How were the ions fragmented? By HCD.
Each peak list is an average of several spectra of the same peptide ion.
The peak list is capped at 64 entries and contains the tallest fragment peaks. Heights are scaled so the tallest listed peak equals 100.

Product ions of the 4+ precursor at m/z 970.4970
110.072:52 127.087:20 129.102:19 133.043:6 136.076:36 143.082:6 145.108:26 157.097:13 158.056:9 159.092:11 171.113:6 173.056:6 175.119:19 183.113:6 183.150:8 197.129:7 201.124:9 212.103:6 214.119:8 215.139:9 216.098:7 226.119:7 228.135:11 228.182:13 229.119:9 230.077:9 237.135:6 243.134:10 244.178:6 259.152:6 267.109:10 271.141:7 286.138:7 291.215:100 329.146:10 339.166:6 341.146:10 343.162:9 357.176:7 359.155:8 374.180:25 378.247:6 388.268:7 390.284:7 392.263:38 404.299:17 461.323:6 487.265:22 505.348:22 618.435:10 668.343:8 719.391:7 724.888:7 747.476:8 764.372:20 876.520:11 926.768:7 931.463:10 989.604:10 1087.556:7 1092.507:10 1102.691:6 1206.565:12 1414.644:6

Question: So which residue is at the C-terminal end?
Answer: K = lysine.

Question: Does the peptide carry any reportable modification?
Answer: Yes, list an iTRAQ 4-plex tag on the N-terminus, an iTRAQ 4-plex tag on K9 and an iTRAQ 4-plex tag on K29.

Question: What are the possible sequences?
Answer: [iTRAQ4plex]-NDLYNPSDK[iTRAQ4plex]LYNNNDDIDVHELLEEIITK[iTRAQ4plex]
Confidence: 0.99
Not ruled out: none found

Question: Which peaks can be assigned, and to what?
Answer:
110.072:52[immonium H] 127.087:20[?] 129.102:19[?] 133.043:6[?] 136.076:36[immonium Y] 143.082:6[?] 145.108:26[cleaved tag] 157.097:13[?] 158.056:9[?] 159.092:11[?] 171.113:6[?] 173.056:6[?] 175.119:19[?] 183.113:6[?] 183.150:8[?] 197.129:7[int IT-18] 201.124:9[int DL-28] 212.103:6[int NP] 214.119:8[?] 215.139:9[int IT] 216.098:7[?] 226.119:7[?] 228.135:11[?] 228.182:13[?] 229.119:9[int DL] 230.077:9[int ND] 237.135:6[int VH] 243.134:10[int EL] 244.178:6[?] 259.152:6[b1] 267.109:10[int HE] 271.141:7[?] 286.138:7[?] 291.215:100[y1] 329.146:10[?] 339.166:6[?] 341.146:10[?] 343.162:9[?] 357.176:7[?] 359.155:8[?] 374.180:25[b2] 378.247:6[?] 388.268:7[?] 390.284:7[?] 392.263:38[y2] 404.299:17[?] 461.323:6[?] 487.265:22[b3] 505.348:22[y3] 618.435:10[y4] 668.343:8[b9^2] 719.391:7[?] 724.888:7[b10^2] 747.476:8[y5] 764.372:20[b5] 876.520:11[y6] 926.768:7[?] 931.463:10[?] 989.604:10[y7] 1087.556:7[?] 1092.507:10[b16^2] 1102.691:6[y8] 1206.565:12[b18^2] 1414.644:6[?]

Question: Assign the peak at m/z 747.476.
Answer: You are looking at y5 at m/z 747.476, which corresponds to the last 5 residues (EIITK), charge 1+.

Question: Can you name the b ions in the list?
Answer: b1, b2, b3, b5, b9, b10, b16 and b18.

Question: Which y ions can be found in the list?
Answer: y1, y2, y3, y4, y5, y6, y7 and y8.